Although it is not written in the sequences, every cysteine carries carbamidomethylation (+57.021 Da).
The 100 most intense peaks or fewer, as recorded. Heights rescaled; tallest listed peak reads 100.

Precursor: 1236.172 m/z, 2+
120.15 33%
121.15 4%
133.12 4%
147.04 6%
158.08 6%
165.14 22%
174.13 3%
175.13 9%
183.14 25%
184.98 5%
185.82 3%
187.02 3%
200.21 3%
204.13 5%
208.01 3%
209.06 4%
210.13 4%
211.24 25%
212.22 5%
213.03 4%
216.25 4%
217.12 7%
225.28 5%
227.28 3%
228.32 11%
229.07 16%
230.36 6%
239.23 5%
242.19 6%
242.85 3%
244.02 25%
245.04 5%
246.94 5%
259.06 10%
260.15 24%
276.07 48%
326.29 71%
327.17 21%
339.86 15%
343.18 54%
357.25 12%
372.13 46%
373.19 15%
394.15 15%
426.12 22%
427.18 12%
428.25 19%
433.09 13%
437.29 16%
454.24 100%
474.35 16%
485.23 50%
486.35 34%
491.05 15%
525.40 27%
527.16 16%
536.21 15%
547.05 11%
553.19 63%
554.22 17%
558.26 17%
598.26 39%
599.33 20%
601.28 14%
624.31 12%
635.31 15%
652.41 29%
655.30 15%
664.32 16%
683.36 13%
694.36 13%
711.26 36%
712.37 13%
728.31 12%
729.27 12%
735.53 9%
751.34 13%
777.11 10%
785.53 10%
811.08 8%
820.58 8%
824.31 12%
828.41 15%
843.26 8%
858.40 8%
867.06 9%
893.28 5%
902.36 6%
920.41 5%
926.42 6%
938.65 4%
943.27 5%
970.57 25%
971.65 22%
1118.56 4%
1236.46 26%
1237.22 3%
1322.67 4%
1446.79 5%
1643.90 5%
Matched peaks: 147.04 = y1; 260.15 = y2; 970.57 = y8; 1643.90 = y14; 276.07 = b2; 601.28 = b5; 729.27 = b6; 828.41 = b7; 242.19 = y2-H2O; 259.06 = b2-NH3; 711.26 = b6-H2O; 373.19 = b3 or y3
Suggested sequence: FQPLDQVVVDNVFPNCILLLK
Chance of being right: 99%
PTMs: only the fixed ones
Molecular formula: C115H183N27O31S
Intensity explained: 14%
Backbone bonds with an ion: 7 of 20

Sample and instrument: Proteins were cut into peptides with trypsin. The instrument in this experiment was Orbitrap Fusion Lumos. The fragment scans are low resolution (about ±0.5 m/z).